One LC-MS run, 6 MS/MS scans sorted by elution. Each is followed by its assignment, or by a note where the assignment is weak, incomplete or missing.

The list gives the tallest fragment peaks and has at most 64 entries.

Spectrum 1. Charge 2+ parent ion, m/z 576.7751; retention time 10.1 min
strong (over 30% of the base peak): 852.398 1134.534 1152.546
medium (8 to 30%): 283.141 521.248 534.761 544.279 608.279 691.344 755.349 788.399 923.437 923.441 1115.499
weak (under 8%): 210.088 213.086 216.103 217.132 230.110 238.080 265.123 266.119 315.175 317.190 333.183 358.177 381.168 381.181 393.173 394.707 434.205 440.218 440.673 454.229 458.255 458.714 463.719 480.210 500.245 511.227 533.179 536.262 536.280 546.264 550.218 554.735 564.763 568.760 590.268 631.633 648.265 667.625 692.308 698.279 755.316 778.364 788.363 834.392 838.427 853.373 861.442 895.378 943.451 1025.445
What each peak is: 317.19 [y3 +AAR], 521.25 [y5 +GM[Oxidation]], 608.28 [y6 +S], 755.35 [y7 +F], 852.40 [y8 +P], 923.44 [y9 +A], 230.11 [b2 +QT], 544.28 [y6-CH4SO], 590.27 [y6-H2O], 691.34 [y7-CH4SO], 788.40 [y8-CH4SO], 834.39 [y8-H2O], 213.09 [b2-NH3], 283.14 [b3-H2O], 381.18 [b4-NH3], 1152.55 [prec]
Potential peptides:
1. QTAPFSGM[Oxidation]AAR - 0.99
Calculated monoisotopic mass: 1151.5393 Da | Mass error: -3.2 ppm | Backbone bonds with an ion: 6 of 10 | Organism: Akkermansia muciniphila

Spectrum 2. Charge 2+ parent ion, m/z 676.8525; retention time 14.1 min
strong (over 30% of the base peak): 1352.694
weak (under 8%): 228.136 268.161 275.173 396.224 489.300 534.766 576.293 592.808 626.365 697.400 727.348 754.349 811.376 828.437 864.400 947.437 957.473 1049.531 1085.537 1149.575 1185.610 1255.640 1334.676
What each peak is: 275.17 [y3 +AGK], 489.30 [y5 +TL], 626.37 [y6 +H], 697.40 [y7 +A], 828.44 [y8 +M], 957.47 [y9 +E], 1085.54 [y10 +Q], 592.81 [y11^2 +V], 1255.64 [y12 +A], 268.16 [b3 +PAV], 396.22 [b4 +Q], 727.35 [b7 +EMA], 864.40 [b8 +H], 1149.58 [b11 +TLA], 534.77 [y10-NH3^2], 947.44 [b9-H2O], 1352.69 [prec]
Potential peptides:
1. PAVQEMAHTLAGK - 0.99
Calculated monoisotopic mass: 1351.6918 Da | Mass error: -1.0 ppm | Backbone bonds with an ion: 10 of 12 | Organism: Akkermansia muciniphila

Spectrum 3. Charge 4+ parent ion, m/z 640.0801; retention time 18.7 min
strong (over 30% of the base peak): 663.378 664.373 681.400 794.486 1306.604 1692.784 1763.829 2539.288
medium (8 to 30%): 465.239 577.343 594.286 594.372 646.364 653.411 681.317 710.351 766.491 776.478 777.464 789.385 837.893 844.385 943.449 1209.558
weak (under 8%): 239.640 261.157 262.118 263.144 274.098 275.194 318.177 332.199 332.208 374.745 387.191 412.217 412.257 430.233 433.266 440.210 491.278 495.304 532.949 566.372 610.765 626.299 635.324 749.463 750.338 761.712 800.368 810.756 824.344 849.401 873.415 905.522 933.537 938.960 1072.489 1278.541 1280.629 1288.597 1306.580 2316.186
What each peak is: 261.16 [y3 +GGK], 318.18 [y4 +G], 465.24 [y5 +F], 594.29 [y6 +E], 681.32 [y7 +S], 844.39 [y8 +Y], 943.45 [y9 +V], 1072.49 [y10 +E], 1209.56 [y11 +H], 1306.60 [y12 +P], 710.35 [y13^2 +I], 789.39 [y15^2 +GT], 1692.78 [y16 +N[Deamidated]], 1763.83 [y17 +A], 938.96 [y18^2 +I], 626.30 [y18^3], 2316.19 [y22], 495.30 [b4], 594.37 [b5 +V], 681.40 [b6 +S], 794.49 [b7 +I], 433.27 [b8^2 +A], 1288.60 [y12-H2O], 837.89 [y16-H2O^2], 873.42 [y17-H2O^2], 239.64 [b4-NH3^2], 577.34 [b5-NH3], 664.37 [b6-NH3], 332.20 [b6-H2O^2], 776.48 [b7-H2O], 777.46 [b7-NH3], 566.37 [a5], 653.41 [a6], 766.49 [a7], 262.12 [int FGG]
Potential peptides:
1. QLRPVSIAN[Deamidated]GTIPHEVYSEFGGGK - 0.98
Calculated monoisotopic mass: 2556.2973 Da | Mass error: -2.3 ppm | Backbone bonds with an ion: 18 of 23 | Organism: Akkermansia muciniphila

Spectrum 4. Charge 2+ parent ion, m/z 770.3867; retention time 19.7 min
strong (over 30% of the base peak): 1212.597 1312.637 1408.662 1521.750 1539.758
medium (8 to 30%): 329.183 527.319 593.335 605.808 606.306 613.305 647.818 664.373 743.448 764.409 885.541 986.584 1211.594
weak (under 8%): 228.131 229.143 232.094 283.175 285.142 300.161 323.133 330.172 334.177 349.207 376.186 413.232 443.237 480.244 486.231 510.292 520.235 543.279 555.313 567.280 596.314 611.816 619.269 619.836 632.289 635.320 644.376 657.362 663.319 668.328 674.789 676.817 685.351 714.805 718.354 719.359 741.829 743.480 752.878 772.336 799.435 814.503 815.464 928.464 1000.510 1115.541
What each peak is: no assignments
Potential peptides: unknown

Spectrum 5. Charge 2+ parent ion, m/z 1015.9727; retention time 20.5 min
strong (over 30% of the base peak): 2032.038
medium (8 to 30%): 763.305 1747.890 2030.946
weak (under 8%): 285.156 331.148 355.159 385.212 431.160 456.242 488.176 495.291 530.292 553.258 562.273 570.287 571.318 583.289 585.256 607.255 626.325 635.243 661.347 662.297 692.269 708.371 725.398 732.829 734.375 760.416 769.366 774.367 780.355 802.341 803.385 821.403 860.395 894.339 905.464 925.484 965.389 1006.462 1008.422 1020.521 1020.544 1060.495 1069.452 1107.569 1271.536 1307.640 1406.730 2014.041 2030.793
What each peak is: 571.32 [y5], 734.38 [y6 +Y], 821.40 [y7 +S], 385.21 [b4], 860.40 [b8], 1006.46 [prec-H2O^2]
Potential peptides:
1. ELAASMEQWYSYPVEAR at M+1 - 0.70

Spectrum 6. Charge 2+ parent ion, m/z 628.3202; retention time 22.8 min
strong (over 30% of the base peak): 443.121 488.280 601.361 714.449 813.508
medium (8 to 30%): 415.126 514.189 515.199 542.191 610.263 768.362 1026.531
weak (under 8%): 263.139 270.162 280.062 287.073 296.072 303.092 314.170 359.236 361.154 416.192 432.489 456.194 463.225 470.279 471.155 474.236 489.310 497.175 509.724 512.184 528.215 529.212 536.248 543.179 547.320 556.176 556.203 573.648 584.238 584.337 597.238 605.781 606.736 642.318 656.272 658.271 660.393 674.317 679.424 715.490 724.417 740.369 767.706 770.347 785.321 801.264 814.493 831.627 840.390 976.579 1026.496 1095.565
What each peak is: 359.24 [y3 +ALR], 488.28 [y4 +E], 601.36 [y5 +I], 714.45 [y6 +L], 813.51 [y7 +V], 976.58 [y8 +Y], 280.06 [b3 +AGC[Trioxidation]], 443.12 [b4 +Y], 542.19 [b5 +V], 768.36 [b7 +LI], 470.28 [y4-H2O], 584.34 [y5-NH3], 415.13 [a4], 263.14 [int YV], 314.17 [int IEA], 471.16 [int GC[Trioxidation]YV]
Potential peptides:
1. AGC[Trioxidation]YVLIEALR - 0.85
Calculated monoisotopic mass: 1254.6278 Da | Mass error: -1.6 ppm | Backbone bonds with an ion: 6 of 10 | Organism: Akkermansia muciniphila

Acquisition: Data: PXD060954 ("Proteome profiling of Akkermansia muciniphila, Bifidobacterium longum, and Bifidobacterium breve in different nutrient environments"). The sample comes from Akkermansia muciniphila ATCC BAA-835. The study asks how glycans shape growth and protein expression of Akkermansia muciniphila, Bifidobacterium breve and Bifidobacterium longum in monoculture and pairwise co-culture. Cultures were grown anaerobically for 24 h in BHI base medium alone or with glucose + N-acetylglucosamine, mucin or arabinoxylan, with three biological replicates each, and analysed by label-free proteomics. Sample details: strain: ATCC BAA-835; treatment: monoculture; medium: BHI base medium; material: cell pellet; time: 24 h. The protease here was trypsin. The experiment used timsTOF Pro as its mass spectrometer.